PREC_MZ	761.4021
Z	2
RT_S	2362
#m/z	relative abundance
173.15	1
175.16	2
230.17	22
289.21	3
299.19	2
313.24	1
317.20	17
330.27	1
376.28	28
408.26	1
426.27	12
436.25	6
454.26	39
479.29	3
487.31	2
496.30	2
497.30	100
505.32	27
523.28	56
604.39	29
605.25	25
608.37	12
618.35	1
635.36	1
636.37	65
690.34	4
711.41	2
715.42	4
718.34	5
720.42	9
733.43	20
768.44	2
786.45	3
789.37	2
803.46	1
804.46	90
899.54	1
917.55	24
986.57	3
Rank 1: [TMT6plex]-SHC[Trioxidation]IAEVEK[TMT6plex]
Posterior probability: 90%
Chemical formula: C58[13C]8H110N14[15N]2O22S | Theoretical neutral mass: 1520.7910 Da | Error: -0.9 ppm | Explained intensity: 58% | Cleavages seen: 8 of 8 | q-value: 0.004 | From protein: Albumin (ALB, P02769) | Location: 310-318 | Measured neutral mass: 1520.790 Da | Order taken from the database: none
Peaks accounted for:
ion	m/z
y5	804.46
b2	454.26
y3	604.39
y1	376.28
y2	505.32
b3	605.25
y6	917.55
cleaved tag	230.17
y4	733.43
b1	317.20
a2	426.27
b2-H2O	436.25
b4	718.34
a4	690.34
y4-H2O	715.42
a1	289.21
y5-H2O	786.45
b5	789.37
y2-H2O	487.31
y6-H2O	899.54

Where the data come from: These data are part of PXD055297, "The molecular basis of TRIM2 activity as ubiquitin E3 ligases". Species listed for the study: Homo sapiens and Mus musculus. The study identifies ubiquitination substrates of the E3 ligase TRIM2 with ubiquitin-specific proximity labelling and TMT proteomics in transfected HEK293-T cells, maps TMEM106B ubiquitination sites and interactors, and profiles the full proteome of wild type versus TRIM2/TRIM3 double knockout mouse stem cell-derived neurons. Conditions of this sample: method: TMT isobaric labelling, high pH reversed-phase fractionation, nanoLC-MS/MS DDA; fraction: fraction 7. Proteins were cut into peptides with trypsin. Fragmentation: HCD.